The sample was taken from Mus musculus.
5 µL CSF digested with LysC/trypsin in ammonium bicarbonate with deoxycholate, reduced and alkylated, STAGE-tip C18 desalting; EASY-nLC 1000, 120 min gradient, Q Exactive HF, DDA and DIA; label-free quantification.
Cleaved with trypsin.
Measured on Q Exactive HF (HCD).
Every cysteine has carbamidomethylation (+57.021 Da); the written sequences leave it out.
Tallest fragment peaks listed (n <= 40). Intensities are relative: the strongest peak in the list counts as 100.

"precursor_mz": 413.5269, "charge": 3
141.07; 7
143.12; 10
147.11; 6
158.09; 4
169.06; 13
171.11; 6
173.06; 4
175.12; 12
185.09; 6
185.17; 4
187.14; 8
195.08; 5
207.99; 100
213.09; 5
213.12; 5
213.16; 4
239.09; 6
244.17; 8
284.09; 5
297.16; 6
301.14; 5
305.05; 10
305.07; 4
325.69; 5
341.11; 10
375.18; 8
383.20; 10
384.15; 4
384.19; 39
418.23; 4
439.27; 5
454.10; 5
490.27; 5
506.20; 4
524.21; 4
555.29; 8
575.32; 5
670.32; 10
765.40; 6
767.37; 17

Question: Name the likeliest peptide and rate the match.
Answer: {"EGDGLPDHSSPK": 0.99}

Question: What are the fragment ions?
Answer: 147.11 (y1 +K) | 244.17 (y2 +P) | 418.23 (y4 +SS) | 555.29 (y5 +H) | 670.32 (y6 +D) | 767.37 (y7 +P) | 384.19 (y7^2+) | 375.18 (y7-H2O^2+) | 169.06 (b2-H2O) | 284.09 (b3-H2O) | 341.11 (b4-H2O) | 524.21 (int PDHSS)

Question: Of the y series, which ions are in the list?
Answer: y1, y2, y4, y5, y6 and y7.

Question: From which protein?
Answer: Plexin domain-containing protein 1 (Plxdc1, Q91ZV7), residues 405 to 416.